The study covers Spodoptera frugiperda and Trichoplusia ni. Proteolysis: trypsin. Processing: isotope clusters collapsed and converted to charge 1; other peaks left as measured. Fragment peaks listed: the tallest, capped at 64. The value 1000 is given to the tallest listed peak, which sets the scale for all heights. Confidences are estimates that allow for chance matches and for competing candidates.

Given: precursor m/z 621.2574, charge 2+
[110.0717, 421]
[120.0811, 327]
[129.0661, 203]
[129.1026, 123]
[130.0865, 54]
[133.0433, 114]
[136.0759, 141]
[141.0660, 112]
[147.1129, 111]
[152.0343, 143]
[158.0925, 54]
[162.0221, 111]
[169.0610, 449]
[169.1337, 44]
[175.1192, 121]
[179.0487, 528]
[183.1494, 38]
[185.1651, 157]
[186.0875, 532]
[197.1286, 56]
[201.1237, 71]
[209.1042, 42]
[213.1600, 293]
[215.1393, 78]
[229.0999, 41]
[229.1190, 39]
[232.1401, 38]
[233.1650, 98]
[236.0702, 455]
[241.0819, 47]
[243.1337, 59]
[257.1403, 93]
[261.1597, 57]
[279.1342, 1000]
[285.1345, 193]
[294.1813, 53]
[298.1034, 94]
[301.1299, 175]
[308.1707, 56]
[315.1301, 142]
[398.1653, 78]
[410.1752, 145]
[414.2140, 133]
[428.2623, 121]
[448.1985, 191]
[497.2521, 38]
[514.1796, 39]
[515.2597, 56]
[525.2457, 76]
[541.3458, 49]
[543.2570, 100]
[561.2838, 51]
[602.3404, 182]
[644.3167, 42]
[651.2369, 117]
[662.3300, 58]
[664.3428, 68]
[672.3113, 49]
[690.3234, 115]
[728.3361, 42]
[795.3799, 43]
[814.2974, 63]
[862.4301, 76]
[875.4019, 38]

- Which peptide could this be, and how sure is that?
  GQELYHFMGC(cam), probability 0.99

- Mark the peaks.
  179.0487 is y1+, 236.0702 is y2+, 514.1796 is y4+, 651.2369 is y5+, 814.2974 is y6+, 186.0875 is b2+, 315.1301 is b3+, 728.3361 is b6+, 875.4019 is b7+, 169.0610 is b2-NH3+, 298.1034 is b3-NH3+, 158.0925 is a2+, 414.2140 is internal LYH, 448.1985 is internal YHF, 543.2570 is internal ELYH, 561.2838 is internal LYHF, 110.0717 is immonium H, 120.0811 is immonium F, 133.0433 is immonium C(cam), 136.0759 is immonium Y

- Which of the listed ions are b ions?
  b2, b3, b6 and b7.

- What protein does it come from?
  S-(hydroxymethyl)glutathione dehydrogenase (LOC118272357, A0A9R0D8T3, Spodoptera frugiperda), residues 136 to 145 (other genes whose proteins hold it: 2).

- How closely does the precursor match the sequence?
  -0.2 ppm, based on a calculated m/z of 621.2575.

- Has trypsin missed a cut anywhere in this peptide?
  No missed sites.